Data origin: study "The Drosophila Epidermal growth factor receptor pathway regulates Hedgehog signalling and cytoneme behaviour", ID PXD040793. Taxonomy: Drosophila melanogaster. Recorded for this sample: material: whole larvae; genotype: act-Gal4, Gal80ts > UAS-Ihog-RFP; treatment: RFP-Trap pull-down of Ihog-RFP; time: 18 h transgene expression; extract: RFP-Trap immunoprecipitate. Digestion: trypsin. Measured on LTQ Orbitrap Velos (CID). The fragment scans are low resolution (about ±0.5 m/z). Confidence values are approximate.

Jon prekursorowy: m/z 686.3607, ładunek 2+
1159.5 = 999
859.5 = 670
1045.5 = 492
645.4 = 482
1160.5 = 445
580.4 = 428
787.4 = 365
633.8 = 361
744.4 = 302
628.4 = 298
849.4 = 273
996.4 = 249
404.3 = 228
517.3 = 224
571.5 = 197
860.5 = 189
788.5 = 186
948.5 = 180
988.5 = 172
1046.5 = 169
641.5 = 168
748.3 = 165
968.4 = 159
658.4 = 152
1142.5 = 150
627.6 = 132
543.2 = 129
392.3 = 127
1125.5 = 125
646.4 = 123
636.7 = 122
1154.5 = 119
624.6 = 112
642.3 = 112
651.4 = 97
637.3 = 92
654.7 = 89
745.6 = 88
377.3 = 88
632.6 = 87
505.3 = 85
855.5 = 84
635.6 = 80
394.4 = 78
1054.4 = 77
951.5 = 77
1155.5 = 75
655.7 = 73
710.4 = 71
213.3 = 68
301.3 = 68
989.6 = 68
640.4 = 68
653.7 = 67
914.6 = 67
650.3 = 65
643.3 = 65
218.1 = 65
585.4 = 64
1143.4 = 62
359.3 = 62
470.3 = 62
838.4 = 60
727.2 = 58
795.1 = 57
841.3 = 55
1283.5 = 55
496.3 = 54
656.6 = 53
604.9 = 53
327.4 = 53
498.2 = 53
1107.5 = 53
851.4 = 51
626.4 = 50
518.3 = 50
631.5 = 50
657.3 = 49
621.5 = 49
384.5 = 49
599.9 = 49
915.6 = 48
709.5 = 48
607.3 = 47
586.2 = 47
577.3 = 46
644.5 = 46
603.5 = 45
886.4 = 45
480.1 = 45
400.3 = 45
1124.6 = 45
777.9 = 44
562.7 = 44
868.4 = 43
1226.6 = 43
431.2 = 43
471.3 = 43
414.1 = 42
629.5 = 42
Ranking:
#1 VINGEDVQLGEAK (near certain)
Share of listed intensity explained: 53% | Bond coverage: 10 of 12 | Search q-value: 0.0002 | Measured neutral mass: 1370.707 Da
Ions assigned: 218.1 = y2, 404.3 = y4, 517.3 = y5, 645.4 = y6, 744.4 = y7, 859.5 = y8, 988.5 = y9, 1045.5 = y10, 1159.5 = y11, 580.4 = y11(2+), 637.3 = y12(2+), 213.3 = b2, 628.4 = b6, 855.5 = b8, 968.4 = b9, 1154.5 = b11, 1142.5 = y11-NH3, 571.5 = y11-H2O(2+), 496.3 = b5-NH3, 710.4 = b7-NH3, 838.4 = b8-NH3, 951.5 = b9-NH3, 518.3 = y5 M+1, 629.5 = b6 M+1, 646.4 = y6 M+1, 745.6 = y7 M+1, 860.5 = y8 M+1, 989.6 = y9 M+1, 1046.5 = y10 M+1, 1143.4 = y11-NH3 M+1, 1155.5 = b11 M+1, 1160.5 = y11 M+1